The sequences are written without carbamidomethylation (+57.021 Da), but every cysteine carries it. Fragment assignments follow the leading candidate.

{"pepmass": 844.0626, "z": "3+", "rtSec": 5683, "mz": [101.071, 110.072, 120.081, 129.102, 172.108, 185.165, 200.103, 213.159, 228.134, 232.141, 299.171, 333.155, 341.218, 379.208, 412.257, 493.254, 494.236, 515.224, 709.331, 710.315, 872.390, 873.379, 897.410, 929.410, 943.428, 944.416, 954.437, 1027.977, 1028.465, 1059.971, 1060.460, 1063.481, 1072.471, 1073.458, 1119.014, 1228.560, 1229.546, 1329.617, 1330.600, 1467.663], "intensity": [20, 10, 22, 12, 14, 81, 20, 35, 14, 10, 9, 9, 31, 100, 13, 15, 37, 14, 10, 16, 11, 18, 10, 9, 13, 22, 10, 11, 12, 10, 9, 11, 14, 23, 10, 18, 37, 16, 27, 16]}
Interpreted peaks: 101.071 = imm. Q, 110.072 = imm. H, 120.081 = imm. F, 172.108 = QA-CO internal, 185.165 = a2, 200.103 = QA internal, 213.159 = b2, 228.134 = VQ internal, 232.141 = y2, 299.171 = VQA internal, 333.155 = AFN internal, 341.218 = b3, 379.208 = y3, 412.257 = b4, 494.236 = y4, 710.315 = y6, 873.379 = y7, 897.410 = y17-CH4SO++, 929.410 = y17++, 944.416 = y8, 1059.971 = y19++, 1073.458 = y9, 1229.546 = y11, 1330.600 = y12, 1467.663 = y13
What it could be: {"LVQAFNAATM(+15.99)HTGVEAYTDN(+0.98)FGR": "highly likely"}
Mass error: +2.6 ppm; Bonds covered: 14 of 22; Protein match: Flagellin (flaA_1, A0AAI8MLL7); Position in protein: 274-296; Protein's organism: Helicobacter cinaedi; Order not fixed by the main ion series: L1-V2, F5-N6, A7-M10, G13-V14, T18-D19, G22-R23

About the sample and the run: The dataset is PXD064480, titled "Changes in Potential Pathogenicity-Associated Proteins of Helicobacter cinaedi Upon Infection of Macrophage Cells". Material from Helicobacter cinaedi CCUG 18818 = ATCC BAA-847 was analysed. Sample conditions: strain: ATCC BAA-847. Protease for the digest: trypsin. Source instrument: Q Exactive HF.